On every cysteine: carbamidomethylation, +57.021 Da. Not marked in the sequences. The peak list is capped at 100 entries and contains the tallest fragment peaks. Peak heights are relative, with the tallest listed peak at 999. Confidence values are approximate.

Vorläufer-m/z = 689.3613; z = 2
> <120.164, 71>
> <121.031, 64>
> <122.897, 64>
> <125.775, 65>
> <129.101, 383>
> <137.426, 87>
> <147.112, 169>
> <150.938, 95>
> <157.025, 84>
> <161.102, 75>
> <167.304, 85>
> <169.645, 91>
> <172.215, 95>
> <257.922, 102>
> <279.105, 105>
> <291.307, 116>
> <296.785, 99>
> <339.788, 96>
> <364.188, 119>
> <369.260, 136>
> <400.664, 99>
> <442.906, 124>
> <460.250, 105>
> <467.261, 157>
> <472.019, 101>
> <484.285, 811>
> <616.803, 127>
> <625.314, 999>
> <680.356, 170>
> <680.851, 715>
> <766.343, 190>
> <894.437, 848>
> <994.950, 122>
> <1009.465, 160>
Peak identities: 129.10 -> y1-H2O | 147.11 -> y1 | 369.26 -> b3 | 460.25 -> y4 | 467.26 -> b4-NH3 | 484.29 -> b4 | 680.36 -> parent-H2O²⁺ | 680.85 -> parent-NH3²⁺ | 894.44 -> y7 | 1009.47 -> y8
Best hit: RIVDYRDNAQK
Estimated confidence: 90%
Calculated monoisotopic mass: 1376.7161 Da
Precursor mass error: -5.8 ppm
Intensity explained: 53%
Observed mass: 1376.708 Da

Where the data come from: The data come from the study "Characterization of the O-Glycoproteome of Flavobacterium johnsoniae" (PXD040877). The origin of the sample is Flavobacterium johnsoniae UW101. Recorded for this sample: strain: UW101; material: soluble fraction; extract: SDS-PAGE gel bands, trypsin digest. The digest was prepared with trypsin. Data were collected on Orbitrap Fusion Lumos.